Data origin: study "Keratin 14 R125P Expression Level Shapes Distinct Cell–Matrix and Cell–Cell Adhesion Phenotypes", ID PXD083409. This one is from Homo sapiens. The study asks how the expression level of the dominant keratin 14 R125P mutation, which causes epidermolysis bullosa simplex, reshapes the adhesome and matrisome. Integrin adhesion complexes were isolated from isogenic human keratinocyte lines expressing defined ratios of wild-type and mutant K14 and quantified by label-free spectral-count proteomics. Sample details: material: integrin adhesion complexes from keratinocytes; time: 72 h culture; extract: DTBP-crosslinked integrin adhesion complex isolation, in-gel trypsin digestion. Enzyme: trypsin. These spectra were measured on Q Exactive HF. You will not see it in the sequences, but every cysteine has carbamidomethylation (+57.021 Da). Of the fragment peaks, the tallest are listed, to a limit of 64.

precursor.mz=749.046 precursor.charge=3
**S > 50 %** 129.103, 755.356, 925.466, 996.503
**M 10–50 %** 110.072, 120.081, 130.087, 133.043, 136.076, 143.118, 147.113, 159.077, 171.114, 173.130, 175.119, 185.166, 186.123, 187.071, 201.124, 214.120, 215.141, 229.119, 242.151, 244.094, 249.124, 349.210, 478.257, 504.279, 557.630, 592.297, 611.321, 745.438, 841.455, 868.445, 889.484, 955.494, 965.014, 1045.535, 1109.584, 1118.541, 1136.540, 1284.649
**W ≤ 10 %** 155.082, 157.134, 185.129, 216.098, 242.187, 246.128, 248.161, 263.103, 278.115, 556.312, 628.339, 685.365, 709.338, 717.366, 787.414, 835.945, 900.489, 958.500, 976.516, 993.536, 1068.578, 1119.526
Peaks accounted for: y1 (147.11); y2 (248.16); y3 (349.21); y4 (478.26); y5 (592.30); y6 (755.36); y7 (868.45); y8 (925.47); y9 (996.50); y10 (1109.58); b2 (242.19); b4 (504.28); b6 (745.44); b8 (889.48); b9 (976.52); b10 (1136.54); y1-H2O (129.10); y1-NH3 (130.09); b9-H2O (958.50); b10-H2O (1118.54); b10-NH3 (1119.53); internal GI-CO (143.12); internal IA-CO (157.13); internal GI (171.11); internal IA (185.13); internal NE-CO (216.10); internal LQ (242.15); internal NE (244.09); internal DF (263.10); internal YN (278.12); F immonium (120.08); C(cam) immonium (133.04); Y immonium (136.08)
Assignment: IKDFLQGSSCIAGIYNETTK
Conf.: near certain, 99%
Runners-up: none
Modified residues: only the fixed ones
Formula: C98H157N25O33S
Theoretical neutral mass: 2244.1096 Da
Matched intensity: 68%
Backbone bonds with an ion: 15 of 19
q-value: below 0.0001
Taxon: Homo sapiens
Observed mass: 2244.116 Da
Stretches of unproven order: I1-K2, D3-F4, L5-Q6, G7-S8